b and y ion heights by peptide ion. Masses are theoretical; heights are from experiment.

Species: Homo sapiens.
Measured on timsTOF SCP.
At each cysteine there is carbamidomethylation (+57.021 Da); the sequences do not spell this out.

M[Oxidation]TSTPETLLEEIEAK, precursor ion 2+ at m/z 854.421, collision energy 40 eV
• 249.090 = 798 (b(2))
• 336.122 = 999 (b(3))
• 437.170 = 526 (b(4))
• 460.277 = 377 (y(4))
• 589.319 = 648 (y(5))
• 663.265 = 754 (b(6))
• 718.362 = 701 (y(6))
• 831.446 = 596 (y(7))
• 877.397 = 666 (b(8))
• 1045.578 = 657 (y(9))
• 1271.673 = 587 (y(11))

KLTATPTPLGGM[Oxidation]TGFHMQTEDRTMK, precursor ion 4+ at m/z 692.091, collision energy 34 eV
• 357.213 = 531 (b(7)^2)
• 405.740 = 549 (b(8)^2)
• 414.271 = 156 (b(4))
• 462.282 = 797 (b(9)^2)
• 490.792 = 687 (b(10)^2)
• 515.319 = 999 (b(5))
• 535.302 = 399 (y(4))
• 570.263 = 785 (y(9)^2)
• 650.329 = 243 (y(5))
• 712.326 = 323 (y(11)^2)
• 713.419 = 722 (b(7))
• 779.372 = 208 (y(6))
• 791.361 = 335 (y(13)^2)
• 864.879 = 167 (y(14)^2)
• 893.389 = 757 (y(15)^2)
• 921.900 = 687 (y(16)^2)
• 923.556 = 364 (b(9))
• 978.442 = 445 (y(17)^2)
• 1026.969 = 595 (y(18)^2)

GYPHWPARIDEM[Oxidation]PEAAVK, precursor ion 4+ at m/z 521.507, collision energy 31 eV
• 246.181 = 326 (y(2))
• 307.679 = 859 (y(6)^2)
• 317.218 = 455 (y(3))
• 318.145 = 303 (b(3))
• 381.197 = 685 (y(7)^2)
• 388.255 = 640 (y(4))
• 455.204 = 62 (b(4))
• 503.232 = 999 (y(9)^2)
• 517.298 = 797 (y(5))
• 614.351 = 584 (y(6))
• 641.283 = 410 (b(5))
• 661.817 = 443 (b(11)^2)
• 721.869 = 701 (y(13)^2)
• 738.336 = 230 (b(6))
• 809.373 = 432 (b(7))
• 1193.585 = 152 (b(10))

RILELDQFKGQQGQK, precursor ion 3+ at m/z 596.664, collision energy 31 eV
• 270.192 = 343 (b(2))
• 294.659 = 240 (y(5)^2)
• 332.193 = 330 (y(3))
• 370.719 = 501 (b(6)^2)
• 383.277 = 515 (b(3))
• 387.217 = 673 (y(7)^2)
• 460.251 = 287 (y(4))
• 460.751 = 566 (y(8)^2)
• 512.319 = 369 (b(4))
• 524.780 = 382 (y(9)^2)
• 588.310 = 313 (y(5))
• 625.403 = 450 (b(5))
• 645.331 = 999 (y(6))
• 664.870 = 515 (b(11)^2)
• 703.357 = 579 (y(12)^2)
• 728.899 = 364 (b(12)^2)
• 740.430 = 729 (b(6))
• 757.410 = 575 (b(13)^2)
• 773.426 = 446 (y(7))
• 821.439 = 356 (b(14)^2)
• 868.489 = 887 (b(7))
• 920.495 = 287 (y(8))
• 1015.557 = 274 (b(8))
• 1048.553 = 467 (y(9))
• 1143.652 = 296 (b(9))
• 1456.791 = 270 (b(12))

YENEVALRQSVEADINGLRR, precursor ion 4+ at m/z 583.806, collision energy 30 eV
• 293.113 = 672 (b(2))
• 364.730 = 999 (y(6)^2)
• 407.156 = 441 (b(3))
• 422.243 = 128 (y(7)^2)
• 444.304 = 93 (y(3))
• 457.762 = 463 (y(8)^2)
• 501.326 = 75 (y(4))
• 522.283 = 196 (y(9)^2)
• 536.199 = 125 (b(4))
• 552.278 = 166 (b(9)^2)
• 571.817 = 205 (y(10)^2)
• 595.794 = 122 (b(10)^2)
• 615.333 = 365 (y(11)^2)
• 615.369 = 118 (y(5))
• 635.267 = 83 (b(5))
• 645.328 = 69 (b(11)^2)
• 679.363 = 218 (y(12)^2)
• 706.304 = 73 (b(6))
• 709.849 = 80 (b(12)^2)
• 728.453 = 75 (y(6))
• 802.881 = 102 (b(14)^2)
• 813.955 = 109 (y(14)^2)
• 843.480 = 97 (y(7))
• 849.474 = 98 (y(15)^2)
• 899.008 = 158 (y(16)^2)
• 914.517 = 79 (y(8))
• 963.529 = 118 (y(17)^2)
• 1020.551 = 67 (y(18)^2)
• 1043.559 = 48 (y(9))
• 1079.548 = 76 (b(19)^2)
• 1190.580 = 57 (b(10))
• 1229.660 = 31 (y(11))

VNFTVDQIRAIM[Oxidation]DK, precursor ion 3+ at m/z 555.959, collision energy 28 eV
• 214.119 = 635 (b(2))
• 361.187 = 395 (b(3))
• 409.175 = 524 (y(3))
• 553.287 = 820 (y(9)^2)
• 602.821 = 426 (y(10)^2)
• 653.345 = 999 (y(11)^2)
• 726.879 = 635 (y(12)^2)
• 749.397 = 506 (y(6))
• 783.901 = 364 (y(13)^2)
• 1105.567 = 333 (y(9))

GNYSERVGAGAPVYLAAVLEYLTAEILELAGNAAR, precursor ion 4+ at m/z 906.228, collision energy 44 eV
• 488.258 = 616 (y(5))
• 496.233 = 999 (b(10)^2)
• 559.295 = 656 (y(6))
• 801.421 = 706 (y(8))
• 838.923 = 959 (b(17)^2)
• 888.457 = 939 (b(18)^2)
• 991.459 = 777 (b(10))
• 1027.589 = 596 (y(10))
• 1062.496 = 888 (b(11))
• 1328.717 = 323 (y(13))

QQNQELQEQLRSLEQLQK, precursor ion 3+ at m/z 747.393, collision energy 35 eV
• 257.124 = 943 (b(2))
• 371.167 = 863 (b(3))
• 388.255 = 599 (y(3))
• 499.226 = 368 (b(4))
• 501.291 = 935 (y(8)^2)
• 516.314 = 416 (y(4))
• 621.862 = 983 (y(10)^2)
• 628.269 = 512 (b(5))
• 645.357 = 631 (y(5))
• 686.383 = 543 (y(11)^2)
• 741.353 = 328 (b(6))
• 750.412 = 815 (y(12)^2)
• 758.441 = 735 (y(6))
• 806.954 = 783 (y(13)^2)
• 871.476 = 679 (y(14)^2)
• 926.961 = 536 (b(15)^2)
• 935.505 = 999 (y(15)^2)
• 992.527 = 743 (y(16)^2)

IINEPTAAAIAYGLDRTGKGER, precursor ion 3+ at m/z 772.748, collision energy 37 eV
• 341.218 = 220 (b(3))
• 470.261 = 277 (b(4))
• 489.278 = 117 (y(4))
• 567.314 = 147 (b(5))
• 626.326 = 197 (y(11)^2)
• 647.347 = 53 (y(6))
• 661.844 = 225 (y(12)^2)
• 668.361 = 133 (b(6))
• 718.386 = 105 (y(13)^2)
• 739.398 = 76 (b(7))
• 753.905 = 240 (y(14)^2)
• 789.423 = 192 (y(15)^2)
• 803.448 = 170 (y(7))
• 810.436 = 121 (b(8))
• 824.942 = 169 (y(16)^2)
• 875.466 = 197 (y(17)^2)
• 923.992 = 999 (y(18)^2)
• 988.513 = 208 (y(19)^2)
• 1045.535 = 172 (y(20)^2)
• 1065.594 = 37 (b(11))
• 1102.077 = 78 (y(21)^2)

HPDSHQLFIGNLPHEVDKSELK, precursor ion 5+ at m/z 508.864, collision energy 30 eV
• 235.119 = 276 (b(2))
• 260.197 = 522 (y(2))
• 350.146 = 506 (b(3))
• 351.651 = 802 (b(6)^2)
• 389.239 = 422 (y(3))
• 408.193 = 464 (b(7)^2)
• 437.178 = 422 (b(4))
• 474.256 = 435 (y(8)^2)
• 476.271 = 343 (y(4))
• 481.728 = 924 (b(8)^2)
• 538.270 = 397 (b(9)^2)
• 542.785 = 999 (y(9)^2)
• 566.780 = 305 (b(10)^2)
• 574.237 = 368 (b(5))
• 591.312 = 556 (y(10)^2)
• 604.366 = 326 (y(5))
• 647.854 = 355 (y(11)^2)
• 702.295 = 418 (b(6))
• 719.393 = 293 (y(6))
• 733.386 = 522 (y(13)^2)
• 797.400 = 188 (b(14)^2)
• 815.379 = 451 (b(7))
• 818.462 = 301 (y(7))
• 911.455 = 247 (b(16)^2)
• 947.504 = 171 (y(8))
• 1052.563 = 284 (y(18)^2)
• 1084.563 = 443 (y(9))
• 1132.553 = 150 (b(10))
• 1181.616 = 92 (y(10))

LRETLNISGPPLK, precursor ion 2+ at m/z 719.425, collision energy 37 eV
• 357.250 = 923 (y(3))
• 454.302 = 716 (y(4))
• 500.283 = 999 (b(4))
• 511.324 = 603 (y(5))
• 598.356 = 500 (y(6))
• 613.367 = 481 (b(5))
• 727.410 = 811 (b(6))
• 825.483 = 726 (y(8))
• 840.494 = 594 (b(7))
• 927.526 = 933 (b(8))
• 938.567 = 679 (y(9))
• 984.547 = 575 (b(9))
• 1081.600 = 877 (b(10))
• 1168.657 = 519 (y(11))
• 1178.653 = 481 (b(11))